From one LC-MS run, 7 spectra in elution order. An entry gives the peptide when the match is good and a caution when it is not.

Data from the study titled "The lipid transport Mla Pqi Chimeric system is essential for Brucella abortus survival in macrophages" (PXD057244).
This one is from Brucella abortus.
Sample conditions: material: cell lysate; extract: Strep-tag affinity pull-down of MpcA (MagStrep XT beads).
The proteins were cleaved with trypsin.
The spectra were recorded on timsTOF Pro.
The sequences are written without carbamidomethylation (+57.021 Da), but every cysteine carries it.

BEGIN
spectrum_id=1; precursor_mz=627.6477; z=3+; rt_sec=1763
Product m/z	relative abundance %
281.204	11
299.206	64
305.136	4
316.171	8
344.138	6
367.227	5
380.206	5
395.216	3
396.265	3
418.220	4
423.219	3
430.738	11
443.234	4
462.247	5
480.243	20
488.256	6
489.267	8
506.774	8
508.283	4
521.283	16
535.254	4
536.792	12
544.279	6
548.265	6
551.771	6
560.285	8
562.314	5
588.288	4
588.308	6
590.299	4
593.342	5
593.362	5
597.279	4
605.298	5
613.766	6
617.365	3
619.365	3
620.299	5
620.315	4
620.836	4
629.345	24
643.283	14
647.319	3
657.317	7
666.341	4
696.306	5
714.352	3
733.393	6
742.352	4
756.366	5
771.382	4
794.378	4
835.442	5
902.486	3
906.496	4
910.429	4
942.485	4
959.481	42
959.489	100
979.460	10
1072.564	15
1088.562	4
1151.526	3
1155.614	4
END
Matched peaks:
| m/z | ion |
|---|---|
| 305.136 | b3-H2O+ |
| 423.219 | y4+ |
| 443.234 | y8-NH3++ |
| 480.243 | y9++ |
| 521.283 | b5+ |
| 544.279 | y11++ |
| 560.285 | y5+ |
| 588.288 | b13-H2O++ |
| 590.299 | b6-H2O+ |
| 647.319 | b7-H2O+ |
| 771.382 | y7-H2O+ |
| 794.378 | b8+ |
| 902.486 | y8+ |
| 942.485 | y9-NH3+ |
| 959.489 | y9+ |
| 979.460 | b11+ |
Call: HANVVSGEAGGITQHIGAY (uncertain, 55%)
Observed mass: 1879.921 Da

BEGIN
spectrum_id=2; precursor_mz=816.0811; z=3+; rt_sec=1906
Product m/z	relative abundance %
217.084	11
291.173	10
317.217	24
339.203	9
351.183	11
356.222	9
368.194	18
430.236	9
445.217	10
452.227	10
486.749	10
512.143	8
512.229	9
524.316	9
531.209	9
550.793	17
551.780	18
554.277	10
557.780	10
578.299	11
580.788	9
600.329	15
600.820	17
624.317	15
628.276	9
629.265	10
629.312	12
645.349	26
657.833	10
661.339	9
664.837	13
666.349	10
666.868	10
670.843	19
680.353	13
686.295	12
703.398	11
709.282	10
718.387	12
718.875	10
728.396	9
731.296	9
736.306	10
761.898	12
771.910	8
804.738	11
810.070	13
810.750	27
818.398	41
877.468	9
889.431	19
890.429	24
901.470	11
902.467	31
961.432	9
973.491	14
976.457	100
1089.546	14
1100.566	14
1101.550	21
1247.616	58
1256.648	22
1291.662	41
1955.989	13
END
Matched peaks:
| m/z | ion |
|---|---|
| 217.084 | internal SE |
| 317.217 | y3+ |
| 339.203 | b3-NH3+ |
| 356.222 | b3+ |
| 445.217 | y9++ |
| 486.749 | b9++ |
| 550.793 | b10++ |
| 600.329 | b11++ |
| 624.317 | y13++ |
| 629.312 | y6-NH3+ |
| 664.837 | y14-H2O++ |
| 670.843 | b13-NH3++ |
| 810.070 | p-H2O+++ |
| 818.398 | y8+ |
| 889.431 | y9+ |
| 901.470 | b8+ |
| 976.457 | y10+ |
| 1089.546 | y11+ |
| 1100.566 | b10+ |
| 1247.616 | y13+ |
| 1256.648 | b12+ |
Call: KINTSEEVAQVGTISAN(deam)GEAEIGK (favoured, 75%)
Observed mass: 2445.221 Da

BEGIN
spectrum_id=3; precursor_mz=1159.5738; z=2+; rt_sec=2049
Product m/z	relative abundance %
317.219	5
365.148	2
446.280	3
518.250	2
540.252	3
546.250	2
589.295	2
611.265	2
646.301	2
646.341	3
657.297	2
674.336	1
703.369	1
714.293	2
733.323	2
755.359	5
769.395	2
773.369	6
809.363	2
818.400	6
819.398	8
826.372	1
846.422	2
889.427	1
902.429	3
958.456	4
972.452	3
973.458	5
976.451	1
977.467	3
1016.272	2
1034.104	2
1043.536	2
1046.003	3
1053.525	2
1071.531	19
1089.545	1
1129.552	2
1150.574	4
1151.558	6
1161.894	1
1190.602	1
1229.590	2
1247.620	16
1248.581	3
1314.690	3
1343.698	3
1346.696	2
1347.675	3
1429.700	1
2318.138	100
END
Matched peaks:
| m/z | ion |
|---|---|
| 317.219 | y3+ |
| 646.341 | y6+ |
| 703.369 | y7+ |
| 755.359 | b7-H2O+ |
| 773.369 | b7+ |
| 818.400 | y8+ |
| 889.427 | y9+ |
| 958.456 | y10-H2O+ |
| 972.452 | b9+ |
| 976.451 | y10+ |
| 1043.536 | a10+ |
| 1046.003 | y21++ |
| 1053.525 | b10-H2O+ |
| 1071.531 | b10+ |
| 1089.545 | y11+ |
| 1150.574 | p-H2O++ |
| 1190.602 | y12+ |
| 1229.590 | b12+ |
| 1247.620 | y13+ |
| 1346.696 | y14+ |
| 1429.700 | b14+ |
| 2318.138 | p+ |
Call: INTSEEVAQVGTISAN(deam)GEAEIGK (secure, 98%)
Theoretical neutral mass: 2317.1285 Da | Precursor error: +2.0 ppm | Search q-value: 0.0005 | Protein match: Chaperonin GroEL (groEL, P0CB35) | Protein's organism: Brucella abortus | Observed mass: 2317.133 Da | Residues whose order the peaks leave open: I1-N2, T3-V7, A8-Q9, E18-E20, I21-K23

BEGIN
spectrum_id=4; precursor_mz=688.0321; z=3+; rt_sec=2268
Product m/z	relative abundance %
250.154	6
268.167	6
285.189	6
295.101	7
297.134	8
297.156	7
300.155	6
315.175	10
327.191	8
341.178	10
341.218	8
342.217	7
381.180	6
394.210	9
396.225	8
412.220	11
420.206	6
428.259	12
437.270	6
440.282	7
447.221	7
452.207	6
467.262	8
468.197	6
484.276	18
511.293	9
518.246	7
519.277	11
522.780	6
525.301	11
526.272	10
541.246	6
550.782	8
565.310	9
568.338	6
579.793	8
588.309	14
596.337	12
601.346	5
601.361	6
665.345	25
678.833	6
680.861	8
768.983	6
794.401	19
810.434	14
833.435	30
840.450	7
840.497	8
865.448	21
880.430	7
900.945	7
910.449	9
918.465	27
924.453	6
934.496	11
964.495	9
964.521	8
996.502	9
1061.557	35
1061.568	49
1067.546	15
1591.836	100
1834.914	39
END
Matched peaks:
| m/z | ion |
|---|---|
| 341.218 | b3+ |
| 412.220 | internal PTAAA |
| 420.206 | y4+ |
| 525.301 | internal PTAAAL |
| 810.434 | b8+ |
| 833.435 | y8+ |
| 996.502 | y9+ |
| 1067.546 | y10+ |
| 1591.836 | y16+ |
| 1834.914 | y18+ |
Call: IINEPTAAALAYGLDKSEGK isolated at M+1 (favoured, 65%); IIN(deam)EPTAAALAYGLDKSEGK (outside chance, 15%)
Observed mass: 2061.074 Da (M+1 peak)

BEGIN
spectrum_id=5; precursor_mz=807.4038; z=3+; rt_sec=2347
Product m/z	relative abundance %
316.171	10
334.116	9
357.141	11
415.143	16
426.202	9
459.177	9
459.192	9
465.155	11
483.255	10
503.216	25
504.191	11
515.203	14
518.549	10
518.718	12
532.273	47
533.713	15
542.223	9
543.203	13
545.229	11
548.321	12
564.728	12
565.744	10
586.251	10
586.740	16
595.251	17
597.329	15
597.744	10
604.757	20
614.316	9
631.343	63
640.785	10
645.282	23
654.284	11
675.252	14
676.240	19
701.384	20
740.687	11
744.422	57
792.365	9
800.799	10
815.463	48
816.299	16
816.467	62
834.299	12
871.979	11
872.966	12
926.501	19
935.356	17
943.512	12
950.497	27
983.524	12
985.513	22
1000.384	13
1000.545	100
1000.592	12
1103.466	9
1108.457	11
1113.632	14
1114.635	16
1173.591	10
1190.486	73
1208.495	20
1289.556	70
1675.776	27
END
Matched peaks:
| m/z | ion |
|---|---|
| 316.171 | y6++ |
| 415.143 | b4-H2O+ |
| 504.191 | b5+ |
| 532.273 | y5+ |
| 543.203 | b6-H2O+ |
| 548.321 | y11-H2O++ |
| 614.316 | y6-NH3+ |
| 631.343 | y6+ |
| 676.240 | b7+ |
| 744.422 | y7+ |
| 815.463 | y8+ |
| 816.299 | b9-H2O+ |
| 834.299 | b9+ |
| 872.966 | y18++ |
| 926.501 | y9-NH3+ |
| 935.356 | b10+ |
| 943.512 | y9+ |
| 950.497 | y20-NH3++ |
| 983.524 | y10-NH3+ |
| 985.513 | y21-H2O++ |
| 1000.545 | y10+ |
| 1113.632 | y11+ |
| 1114.635 | y11+ M+1 |
| 1190.486 | b13-H2O+ |
| 1208.495 | b13+ |
| 1289.556 | b14-H2O+ |
Call: TN(deam)DTAGDGTTTATVLGQAIVQEGAK (probable, 95%)
Theoretical neutral mass: 2419.1714 Da | Precursor error: +7.5 ppm | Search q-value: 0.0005 | Protein match: Chaperonin GroEL (groEL, P0CB35) | Protein's organism: Brucella abortus | Observed mass: 2419.190 Da | Residues whose order the peaks leave open: T1-A5, G6-D7, G8-T9, T11-T13, Q21-K25

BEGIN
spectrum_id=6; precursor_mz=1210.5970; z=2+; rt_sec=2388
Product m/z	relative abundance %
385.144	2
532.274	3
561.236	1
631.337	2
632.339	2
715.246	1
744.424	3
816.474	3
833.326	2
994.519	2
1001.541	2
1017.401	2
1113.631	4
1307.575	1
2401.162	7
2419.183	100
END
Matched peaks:
| m/z | ion |
|---|---|
| 532.274 | y5+ |
| 631.337 | y6+ |
| 632.339 | y6+ M+1 |
| 715.246 | b8-NH3+ |
| 744.424 | y7+ |
| 833.326 | b9+ |
| 994.519 | y21++ |
| 1017.401 | b11-H2O+ |
| 1113.631 | y11+ |
| 2419.183 | p+ |
Call: TNDTAGDGTTTATVLGQAIVQEGAK isolated at M+1 (uncertain, 55%); TN(deam)DTAGDGTTTATVLGQAIVQEGAK (outside chance, 30%)
Protein match: Chaperonin GroEL (groEL, P0CB35) | Protein's organism: Brucella abortus | Observed mass: 2419.179 Da (M+1 peak)

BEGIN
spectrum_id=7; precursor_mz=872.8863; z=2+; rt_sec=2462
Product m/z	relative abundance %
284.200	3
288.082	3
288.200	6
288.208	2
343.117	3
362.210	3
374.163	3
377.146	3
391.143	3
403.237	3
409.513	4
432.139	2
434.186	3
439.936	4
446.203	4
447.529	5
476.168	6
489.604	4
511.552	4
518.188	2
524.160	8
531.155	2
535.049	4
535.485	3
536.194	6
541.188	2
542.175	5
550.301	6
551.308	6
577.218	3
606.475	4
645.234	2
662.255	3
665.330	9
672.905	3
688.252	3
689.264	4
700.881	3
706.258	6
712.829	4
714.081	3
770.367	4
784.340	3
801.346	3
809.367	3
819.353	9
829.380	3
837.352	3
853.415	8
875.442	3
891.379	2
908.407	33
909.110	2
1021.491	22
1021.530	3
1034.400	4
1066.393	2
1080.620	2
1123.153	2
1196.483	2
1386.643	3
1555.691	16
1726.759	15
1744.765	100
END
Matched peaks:
| m/z | ion |
|---|---|
| 288.082 | internal N(deam)GD |
| 288.200 | y2+ |
| 362.210 | internal TFL |
| 403.237 | y3+ |
| 446.203 | y8-NH3++ |
| 476.168 | b5+ |
| 550.301 | y4+ |
| 577.218 | b6+ |
| 665.330 | y5+ |
| 706.258 | b7-H2O+ |
| 712.829 | y13-NH3++ |
| 809.367 | a8+ |
| 819.353 | b8-H2O+ |
| 829.380 | y15++ |
| 837.352 | b8+ |
| 891.379 | y8-NH3+ |
| 908.407 | y8+ |
| 1021.491 | y9+ |
| 1744.765 | p+ |
Call: STN(deam)GDTFLGGEDFDIR (probable, 90%)
Theoretical neutral mass: 1743.7588 Da | Precursor error: -0.4 ppm | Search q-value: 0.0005 | Protein match: Chaperone protein DnaK (dnaK, Q57AD7) | Protein's organism: Brucella abortus | Observed mass: 1743.758 Da | Residues whose order the peaks leave open: T2-D5, G9-E11, I15-R16